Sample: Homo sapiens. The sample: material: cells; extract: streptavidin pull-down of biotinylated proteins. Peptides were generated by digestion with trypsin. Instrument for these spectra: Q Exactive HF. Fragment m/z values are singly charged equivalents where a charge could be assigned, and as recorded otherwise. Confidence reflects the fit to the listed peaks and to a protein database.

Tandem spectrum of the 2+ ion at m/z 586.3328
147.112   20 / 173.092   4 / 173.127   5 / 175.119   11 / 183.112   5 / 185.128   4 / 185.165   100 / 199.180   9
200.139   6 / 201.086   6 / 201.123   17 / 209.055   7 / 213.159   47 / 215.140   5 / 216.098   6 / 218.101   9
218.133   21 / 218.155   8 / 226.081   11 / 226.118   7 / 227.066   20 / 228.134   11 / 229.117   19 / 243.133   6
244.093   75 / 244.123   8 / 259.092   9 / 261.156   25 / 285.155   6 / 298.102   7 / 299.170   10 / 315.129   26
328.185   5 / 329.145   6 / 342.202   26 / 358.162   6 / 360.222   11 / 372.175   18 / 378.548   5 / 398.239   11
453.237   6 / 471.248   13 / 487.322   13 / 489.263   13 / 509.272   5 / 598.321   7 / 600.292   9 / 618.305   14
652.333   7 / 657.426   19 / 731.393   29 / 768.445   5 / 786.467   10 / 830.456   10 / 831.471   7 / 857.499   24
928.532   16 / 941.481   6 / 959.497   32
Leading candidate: LVEVIEEVNK (very high)
PTMs: none
Calculated monoisotopic mass: 1170.6496 Da
Mass error: +1.2 ppm
Matched intensity: 51%
Backbone bonds with an ion: 8 of 9
Explained peaks: 185.165 is a2 | 213.159 is b2 | 959.497 is y8 | 731.393 is y6 | 342.202 is b3 | 261.156 is y2 | 147.112 is y1 | 229.117 is int. VE | 372.175 is int. IEE | 201.123 is int. VE-CO | 618.305 is y5 | 471.248 is y4-H2O | 489.263 is y4 | 360.222 is y3 | 830.456 is y7 | 600.292 is y5-H2O | 259.092 is int. EE | 941.481 is y8-H2O | 358.162 is int. EEV | 243.133 is int. IE | 328.185 is int. VEV | 215.140 is int. IE-CO